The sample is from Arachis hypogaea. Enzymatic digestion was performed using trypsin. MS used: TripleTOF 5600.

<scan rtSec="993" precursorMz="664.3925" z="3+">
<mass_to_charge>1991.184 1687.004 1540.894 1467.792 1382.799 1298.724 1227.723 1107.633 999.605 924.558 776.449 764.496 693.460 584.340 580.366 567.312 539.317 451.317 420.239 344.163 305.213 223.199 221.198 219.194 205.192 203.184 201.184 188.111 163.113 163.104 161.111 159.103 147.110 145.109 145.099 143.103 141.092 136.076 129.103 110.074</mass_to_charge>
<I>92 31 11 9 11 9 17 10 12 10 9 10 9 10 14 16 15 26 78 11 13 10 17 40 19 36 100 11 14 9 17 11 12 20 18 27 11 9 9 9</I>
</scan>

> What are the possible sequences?
1) (+304.21)-DFK(+304.21)VEALEK(+304.21): near certain

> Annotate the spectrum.
305.213 [intact tag], 420.239 [b1], 451.317 [y1], 539.317 [a2], 567.312 [b2], 580.366 [y2], 764.496 [y4], 999.605 [b3], 1227.723 [b5], 1540.894 [b8]